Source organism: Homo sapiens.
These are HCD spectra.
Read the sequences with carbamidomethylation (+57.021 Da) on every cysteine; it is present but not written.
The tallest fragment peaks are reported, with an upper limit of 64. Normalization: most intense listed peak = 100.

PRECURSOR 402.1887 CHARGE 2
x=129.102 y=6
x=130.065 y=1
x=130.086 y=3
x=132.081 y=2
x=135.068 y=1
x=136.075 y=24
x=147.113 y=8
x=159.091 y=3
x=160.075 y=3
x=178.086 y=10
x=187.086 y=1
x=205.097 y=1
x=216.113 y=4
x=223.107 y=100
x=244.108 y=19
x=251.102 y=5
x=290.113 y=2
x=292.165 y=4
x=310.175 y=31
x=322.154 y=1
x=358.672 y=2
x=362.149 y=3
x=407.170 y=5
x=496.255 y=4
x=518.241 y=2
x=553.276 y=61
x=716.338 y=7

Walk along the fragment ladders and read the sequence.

The precursor, m/z 402.1887 with charge state 2+, has neutral mass 802.363 Da.

y ions: C-terminus first, starting mass water plus a proton (19.018):
y1 147.113: +128.095 = K
y2 310.175: +163.062 = Y
y3 496.255: +186.080 = W
y4 553.276: +57.021 = G
y5 716.338: +163.062 = Y
Remaining mass between the last y ion and MH+: 87.03 = S

The matching peptide is SYGWYK; 802.365 Da is its calculated mass.

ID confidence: almost certain
Explained peaks: 223.107 = a_2+, 553.276 = y_4+, 310.175 = y_2+, 136.075 = imm. Y, 244.108 = internal-GW, 147.113 = y_1+, 716.338 = y_5+, 129.102 = y_1-H2O+, 407.170 = internal-YGW, 251.102 = b_2+, 292.165 = y_2-H2O+, 496.255 = y_3+, 216.113 = internal-GW-CO, 159.091 = imm. W, 130.086 = y_1-NH3+, 358.672 = y_5++, 290.113 = b_3-H2O+